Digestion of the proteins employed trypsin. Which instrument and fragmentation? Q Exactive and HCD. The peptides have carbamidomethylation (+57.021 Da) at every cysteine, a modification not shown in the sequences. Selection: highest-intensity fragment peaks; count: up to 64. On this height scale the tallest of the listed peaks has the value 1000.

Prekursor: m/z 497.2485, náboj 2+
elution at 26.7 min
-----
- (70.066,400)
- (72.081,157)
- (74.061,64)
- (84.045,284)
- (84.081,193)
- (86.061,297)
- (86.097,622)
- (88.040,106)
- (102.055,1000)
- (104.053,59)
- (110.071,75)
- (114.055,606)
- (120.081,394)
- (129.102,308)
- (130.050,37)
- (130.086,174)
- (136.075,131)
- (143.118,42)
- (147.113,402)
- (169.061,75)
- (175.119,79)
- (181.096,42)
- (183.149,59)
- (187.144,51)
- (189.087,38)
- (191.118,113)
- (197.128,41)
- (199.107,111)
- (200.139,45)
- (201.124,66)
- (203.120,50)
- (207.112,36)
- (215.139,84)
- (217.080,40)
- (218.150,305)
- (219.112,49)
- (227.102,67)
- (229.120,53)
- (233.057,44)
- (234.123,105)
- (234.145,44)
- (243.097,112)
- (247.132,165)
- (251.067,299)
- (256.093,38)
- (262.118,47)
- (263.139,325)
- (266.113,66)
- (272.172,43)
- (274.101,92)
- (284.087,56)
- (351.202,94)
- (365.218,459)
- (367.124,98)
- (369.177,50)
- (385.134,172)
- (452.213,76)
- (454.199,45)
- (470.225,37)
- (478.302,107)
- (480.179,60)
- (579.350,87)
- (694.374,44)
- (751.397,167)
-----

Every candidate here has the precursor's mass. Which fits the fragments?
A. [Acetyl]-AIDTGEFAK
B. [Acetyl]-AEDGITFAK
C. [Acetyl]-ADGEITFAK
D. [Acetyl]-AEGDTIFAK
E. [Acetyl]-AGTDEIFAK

Best fit: D

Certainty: almost certain
Fragment ions: 147.113: y1 | 218.150: y2 | 365.218: y3 | 478.302: y4 | 579.350: y5 | 694.374: y6 | 751.397: y7 | 114.055: b1 | 243.097: b2 | 129.102: y1-H2O | 130.086: y1-NH3 | 200.139: y2-H2O | 201.124: y2-NH3 | 86.061: a1 | 256.093: int(GDT-H2O) | 274.101: int(GDT) | 74.061: imm. T | 84.045: imm. E-H2O | 84.081: imm. K-NH3 | 86.097: imm. L/I | 88.040: imm. D | 102.055: imm. E | 120.081: imm. F